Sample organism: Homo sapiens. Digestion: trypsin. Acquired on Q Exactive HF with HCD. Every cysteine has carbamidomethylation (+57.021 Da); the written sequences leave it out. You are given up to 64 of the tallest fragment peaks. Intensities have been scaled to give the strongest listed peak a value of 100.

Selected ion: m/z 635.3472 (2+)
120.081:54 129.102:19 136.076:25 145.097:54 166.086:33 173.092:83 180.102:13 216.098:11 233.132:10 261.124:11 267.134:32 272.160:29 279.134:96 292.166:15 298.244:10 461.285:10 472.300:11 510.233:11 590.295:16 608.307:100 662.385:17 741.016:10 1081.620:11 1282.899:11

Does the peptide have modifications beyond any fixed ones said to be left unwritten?
The answer is no.

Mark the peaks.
{"166.09": "y1", "267.13": "y2", "608.31": "y5", "173.09": "b2", "272.16": "b3", "662.39": "b6", "590.30": "y5-H2O", "145.10": "a2", "292.17": "YK internal", "120.08": "immonium F", "136.08": "immonium Y"}

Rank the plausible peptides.
TAVYKVPPFTF - 0.99

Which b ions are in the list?
b2, b3 and b6.

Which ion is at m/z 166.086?
Ion: y1. m/z: 166.086. Corresponds to the last residue (F), charge 1+.

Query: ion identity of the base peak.
m/z 608.307: y5, the last 5 residues (PPFTF), charge 1+.